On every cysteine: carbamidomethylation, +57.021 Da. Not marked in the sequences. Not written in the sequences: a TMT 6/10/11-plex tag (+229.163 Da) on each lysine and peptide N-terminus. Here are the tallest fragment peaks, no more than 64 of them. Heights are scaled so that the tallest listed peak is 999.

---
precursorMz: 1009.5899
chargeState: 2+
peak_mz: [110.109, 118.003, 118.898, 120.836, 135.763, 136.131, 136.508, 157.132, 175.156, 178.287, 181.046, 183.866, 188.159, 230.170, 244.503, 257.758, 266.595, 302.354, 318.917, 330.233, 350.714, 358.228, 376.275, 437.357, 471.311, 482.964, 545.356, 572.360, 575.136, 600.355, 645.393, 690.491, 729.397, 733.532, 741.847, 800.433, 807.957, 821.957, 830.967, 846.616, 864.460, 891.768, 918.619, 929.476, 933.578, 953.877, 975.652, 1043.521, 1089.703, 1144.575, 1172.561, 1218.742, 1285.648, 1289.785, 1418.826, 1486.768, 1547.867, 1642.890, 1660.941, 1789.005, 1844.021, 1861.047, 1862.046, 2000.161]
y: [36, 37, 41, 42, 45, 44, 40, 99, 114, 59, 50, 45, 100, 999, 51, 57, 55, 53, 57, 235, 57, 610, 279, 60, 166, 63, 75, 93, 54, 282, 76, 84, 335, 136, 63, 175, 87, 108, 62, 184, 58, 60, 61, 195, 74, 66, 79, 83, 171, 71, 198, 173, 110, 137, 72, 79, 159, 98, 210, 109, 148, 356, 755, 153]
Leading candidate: QLEEAENELKK (firm)
Molecular formula: C80[13C]12H155N18[15N]3O28
Theoretical neutral mass: 2017.1664 Da
Share of listed intensity explained: 61%
Bonds covered: 10 of 10
Protein match: Laminin subunit gamma-1 (Lamc1, F8VQJ3)
Precursor neutral mass: 2017.165 Da
Order not fixed by the main ion series: none
Assignments:
- intact tag, 230.170
- a1, 330.233
- b1, 358.228
- y1, 376.275
- b2, 471.311
- y5²⁺, 545.356
- a3, 572.360
- b3, 600.355
- y7²⁺, 645.393
- b4, 729.397
- y2, 733.532
- b5, 800.433
- b10²⁺, 821.957
- y3, 846.616
- b6, 929.476
- y4, 975.652
- b7, 1043.521
- y5, 1089.703
- b8, 1172.561
- y6, 1218.742
- b9, 1285.648
- y7, 1289.785
- y8, 1418.826
- y9, 1547.867
- b10, 1642.890
- y10, 1660.941

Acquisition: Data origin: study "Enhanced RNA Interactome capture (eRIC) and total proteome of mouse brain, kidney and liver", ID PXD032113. The sample was prepared from Mus musculus. Recorded for this sample: strain: C57BL/6J; genotype: wild type. The proteins were cleaved with trypsin. The data come from Orbitrap Fusion Lumos.